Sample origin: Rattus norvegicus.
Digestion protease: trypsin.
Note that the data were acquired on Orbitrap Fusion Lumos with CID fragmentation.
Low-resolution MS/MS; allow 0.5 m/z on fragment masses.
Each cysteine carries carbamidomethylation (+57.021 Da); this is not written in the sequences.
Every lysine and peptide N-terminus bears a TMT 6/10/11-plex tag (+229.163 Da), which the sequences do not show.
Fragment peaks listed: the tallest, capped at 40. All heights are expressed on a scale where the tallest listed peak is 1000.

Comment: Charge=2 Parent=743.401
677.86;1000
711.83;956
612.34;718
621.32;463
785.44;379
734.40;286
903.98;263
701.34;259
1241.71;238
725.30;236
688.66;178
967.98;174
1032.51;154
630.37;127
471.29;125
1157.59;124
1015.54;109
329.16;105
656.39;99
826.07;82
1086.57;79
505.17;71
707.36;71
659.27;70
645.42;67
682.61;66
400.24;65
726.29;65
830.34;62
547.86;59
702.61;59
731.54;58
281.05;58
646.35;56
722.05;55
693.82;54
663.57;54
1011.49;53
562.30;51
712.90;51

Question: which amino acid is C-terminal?
L/I (leucine or isoleucine).

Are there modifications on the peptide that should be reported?
No, there is none to report.

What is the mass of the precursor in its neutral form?
Neutral mass: 1484.787 Da; formula: (m/z − 1.00728) × 2.

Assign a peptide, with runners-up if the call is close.
#1 VAAGQEPETELL: 0.99

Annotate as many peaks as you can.
785.44 (b6), 734.40 (precursor-H2O++), 701.34 (y6), 1241.71 (b10), 471.29 (b3), 1157.59 (y11), 1015.54 (y9), 329.16 (b1), 656.39 (b5), 1086.57 (y10), 400.24 (b2), 830.34 (y7), 1011.49 (b8)

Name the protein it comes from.
Adenosine 5'-monophosphoramidase HINT3 (Hint3, Q8K3P7), residues 46 to 57.

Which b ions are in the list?
b1, b2, b3, b5, b6, b8 and b10.

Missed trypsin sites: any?
No missed sites.